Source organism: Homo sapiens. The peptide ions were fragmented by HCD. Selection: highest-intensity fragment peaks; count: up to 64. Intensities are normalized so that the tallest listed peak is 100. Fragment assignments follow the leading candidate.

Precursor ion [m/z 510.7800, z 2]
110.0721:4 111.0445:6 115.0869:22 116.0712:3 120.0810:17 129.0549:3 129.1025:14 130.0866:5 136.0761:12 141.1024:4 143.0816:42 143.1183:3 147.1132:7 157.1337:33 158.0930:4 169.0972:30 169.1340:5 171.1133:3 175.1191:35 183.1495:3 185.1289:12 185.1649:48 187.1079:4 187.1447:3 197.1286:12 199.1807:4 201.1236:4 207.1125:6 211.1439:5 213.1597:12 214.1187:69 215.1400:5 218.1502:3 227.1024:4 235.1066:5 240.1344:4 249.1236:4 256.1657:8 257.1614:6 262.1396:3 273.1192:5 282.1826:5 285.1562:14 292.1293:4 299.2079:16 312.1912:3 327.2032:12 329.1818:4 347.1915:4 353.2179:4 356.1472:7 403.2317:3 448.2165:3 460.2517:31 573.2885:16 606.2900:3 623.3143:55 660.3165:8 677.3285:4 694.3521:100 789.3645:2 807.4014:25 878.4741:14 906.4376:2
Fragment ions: y(1) 175.1191, y(3) 403.2317, y(4) 460.2517, y(5) 623.3143, y(6) 694.3521, y(8) 878.4741, b(2) 143.0816, b(3) 214.1187, b(4) 327.2032, y(1)-NH3 158.0930, y(2)-NH3 273.1192, y(5)-NH3 606.2900, y(6)-NH3 677.3285, a(2) 115.0869, a(4) 299.2079, internal GL-CO 143.1183, internal AI-CO 157.1337, internal GL 171.1133, internal AI 185.1289, internal AY-CO 207.1125, internal AY 235.1066, internal AAI 256.1657, internal AYG 292.1293, Imm-Y 136.0761
Sequence: AAAIAYGLDR
P(correct): 99%
Modifications: none
Precursor mass error: +5.3 ppm
Backbone bonds with an ion: 7 of 9
Neutral mass: 1019.545 Da